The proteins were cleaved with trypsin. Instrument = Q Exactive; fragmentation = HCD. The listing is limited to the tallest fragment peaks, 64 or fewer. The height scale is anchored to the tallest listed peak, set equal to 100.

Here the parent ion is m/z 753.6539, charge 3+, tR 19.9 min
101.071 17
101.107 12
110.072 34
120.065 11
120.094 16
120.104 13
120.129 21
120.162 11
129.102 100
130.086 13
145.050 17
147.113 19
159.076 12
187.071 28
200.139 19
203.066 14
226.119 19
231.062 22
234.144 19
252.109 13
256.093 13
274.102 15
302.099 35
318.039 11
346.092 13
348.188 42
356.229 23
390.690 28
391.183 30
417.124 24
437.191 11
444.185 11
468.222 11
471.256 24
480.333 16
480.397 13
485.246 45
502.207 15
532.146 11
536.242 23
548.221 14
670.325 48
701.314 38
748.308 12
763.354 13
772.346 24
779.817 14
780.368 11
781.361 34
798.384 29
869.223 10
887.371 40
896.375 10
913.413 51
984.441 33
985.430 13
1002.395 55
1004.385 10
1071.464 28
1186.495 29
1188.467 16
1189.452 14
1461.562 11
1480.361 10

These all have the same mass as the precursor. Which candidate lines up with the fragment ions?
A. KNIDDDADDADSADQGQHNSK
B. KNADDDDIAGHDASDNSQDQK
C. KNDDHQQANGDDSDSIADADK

The answer is A.

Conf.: 0.99
Annotated peaks: 129.10 [y(1)-H2O], 1002.40 [b(9)], 913.41 [y(8)], 670.33 [y(6)], 485.25 [y(4)], 348.19 [y(3)], 887.37 [b(8)], 701.31 [b(6)], 302.10 [internal-DDA], 781.36 [y(7)-NH3], 110.07 [H immonium], 984.44 [y(9)], 391.18 [y(7)-NH3^2+], 1186.50 [y(11)], 798.38 [y(7)], 187.07 [internal-DA], 1071.46 [y(10)], 390.69 [y(7)-H2O^2+], 471.26 [b(4)], 417.12 [internal-DDDA], 772.35 [b(7)], 536.24 [y(10)^2+], 356.23 [b(3)], 231.06 [internal-DD], 234.14 [y(2)], 147.11 [y(1)], 226.12 [b(2)-NH3], 101.07 [Q immonium], 1188.47 [b(11)], 274.10 [internal-ADS], 203.07 [internal-DS], 779.82 [y(15)^2+], 256.09 [internal-ADS-H2O], 130.09 [y(1)-NH3], 252.11 [internal-HN], 159.08 [internal-SA], 101.11 [a(1)], 1461.56 [b(14)], 437.19 [internal-GQHN], 444.19 [b(8)^2+], 780.37 [y(7)-H2O], 468.22 [y(4)-NH3], 896.38 [y(8)-NH3], 1004.39 [b(19)-H2O^2+]